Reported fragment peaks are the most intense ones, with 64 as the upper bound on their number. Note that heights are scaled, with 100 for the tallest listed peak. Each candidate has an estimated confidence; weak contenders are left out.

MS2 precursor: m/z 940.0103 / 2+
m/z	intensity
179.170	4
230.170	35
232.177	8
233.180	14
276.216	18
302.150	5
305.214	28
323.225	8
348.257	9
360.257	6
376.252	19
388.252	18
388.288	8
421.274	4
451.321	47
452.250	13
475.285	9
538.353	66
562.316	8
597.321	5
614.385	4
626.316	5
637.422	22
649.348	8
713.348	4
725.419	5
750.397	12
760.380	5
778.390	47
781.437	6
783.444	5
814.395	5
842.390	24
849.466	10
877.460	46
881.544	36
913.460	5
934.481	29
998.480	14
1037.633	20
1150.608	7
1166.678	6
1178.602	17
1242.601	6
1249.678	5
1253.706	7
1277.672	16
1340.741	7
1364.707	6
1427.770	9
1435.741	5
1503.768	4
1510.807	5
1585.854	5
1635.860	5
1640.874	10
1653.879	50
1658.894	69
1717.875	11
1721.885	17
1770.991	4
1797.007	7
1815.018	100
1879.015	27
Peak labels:
internal-GPF: 302.150
cleaved tag: 305.214
y1: 451.321
b1: 452.250
b2-CH4SO: 475.285
y2: 538.353
b3-CH4SO: 562.316
b3: 626.316
y3: 637.422
b4-CH4SO: 649.348
b4: 713.348
b5-CH4SO: 778.390
a5: 814.395
b5: 842.390
b6-CH4SO: 877.460
y5: 881.544
b7-CH4SO: 934.481
b7: 998.480
y7: 1037.633
y8: 1166.678
b9-CH4SO: 1178.602
b9: 1242.601
y9: 1253.706
b10-CH4SO: 1277.672
y10: 1340.741
b11-CH4SO: 1364.707
y11: 1427.770
p: 1879.015
Proposed peptides:
1. (tmtpro)-M(ox)SSSEVGPFVSK(tmtpro) (secure)
PTMs: a TMTpro tag on the N-terminus, oxidation on M1 and a TMTpro tag on K12 | Chemical formula: C70[13C]14H137N15[15N]4O26S | Mass error: +0.3 ppm | Intensity explained: 51% | Backbone bonds with an ion: 9 of 11 | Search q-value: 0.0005 | Measured neutral mass: 1878.006 Da | Residues the ladder does not order: V6-G7, P8-F9

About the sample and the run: Species of origin: Homo sapiens. Protein cleavage by trypsin. The instrument was Q Exactive HF-X. Note that fragments of known charge are reported as if singly charged.